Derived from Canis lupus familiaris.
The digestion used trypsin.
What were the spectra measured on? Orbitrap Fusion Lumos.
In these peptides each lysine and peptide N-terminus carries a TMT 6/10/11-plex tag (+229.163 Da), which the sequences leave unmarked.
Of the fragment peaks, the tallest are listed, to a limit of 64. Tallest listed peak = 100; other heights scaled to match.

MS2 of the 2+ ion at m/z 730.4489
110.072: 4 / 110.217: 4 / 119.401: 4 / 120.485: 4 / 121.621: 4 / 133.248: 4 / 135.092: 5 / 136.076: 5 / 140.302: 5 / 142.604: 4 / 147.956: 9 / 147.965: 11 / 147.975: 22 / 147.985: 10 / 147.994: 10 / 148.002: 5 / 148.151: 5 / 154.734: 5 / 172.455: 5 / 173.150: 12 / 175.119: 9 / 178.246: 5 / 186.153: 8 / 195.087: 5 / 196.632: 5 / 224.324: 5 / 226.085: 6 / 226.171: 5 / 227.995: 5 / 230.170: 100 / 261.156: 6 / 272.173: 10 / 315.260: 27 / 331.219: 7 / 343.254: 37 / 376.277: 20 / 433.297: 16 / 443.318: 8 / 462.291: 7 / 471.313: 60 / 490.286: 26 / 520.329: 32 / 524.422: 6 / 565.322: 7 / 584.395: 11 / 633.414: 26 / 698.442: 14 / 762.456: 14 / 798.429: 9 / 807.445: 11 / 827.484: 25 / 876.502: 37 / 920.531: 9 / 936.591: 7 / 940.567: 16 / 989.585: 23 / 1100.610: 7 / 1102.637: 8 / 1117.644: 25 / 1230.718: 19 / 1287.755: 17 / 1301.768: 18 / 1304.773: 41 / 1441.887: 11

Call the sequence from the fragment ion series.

For the precursor at m/z 730.4489 in charge state 2+, the neutral mass is 1458.883 Da.

The y-ion series, read from the C-terminus, with a start of 19.018 (water plus a proton):
y1 376.277: +357.259 = K(+229.16)
y2 433.297: +57.020 = G
y3 520.329: +87.032 = S
y4 633.414: +113.085 = L/I
y5 762.456: +129.042 = E
y6 876.502: +114.046 = N
y7 989.585: +113.083 = L/I
y8 1117.644: +128.059 = Q
Difference between MH+ and the last y ion: 342.25 = L/I with the terminal +229.16

Start at 1.007 (a proton) and follow the b series from the N-terminus:
b1 343.254: +342.247 = L/I with the terminal +229.16
b2 471.313: +128.059 = Q
b3 584.395: +113.082 = L/I
b4 698.442: +114.047 = N
b5 827.484: +129.042 = E
b6 940.567: +113.083 = L/I
Between the last b ion and the whole peptide (MH+ - H2O): 501.31 = an unassigned stretch

The match is the peptide LQINELSGK. Its calculated mass is 1458.881 Da. Caveat: nothing in these steps tells L from I.

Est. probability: 99%
Matched peaks: 376.277 (y1 +K), 433.297 (y2 +G), 520.329 (y3 +S), 633.414 (y4 +L), 762.456 (y5 +E), 876.502 (y6 +N), 989.585 (y7 +I), 1117.644 (y8 +Q), 343.254 (b1 +L), 471.313 (b2 +Q), 584.395 (b3 +I), 698.442 (b4 +N), 827.484 (b5 +E), 940.567 (b6 +L), 1100.610 (y8-NH3), 315.260 (a1), 443.318 (a2), 230.170 (whole tag)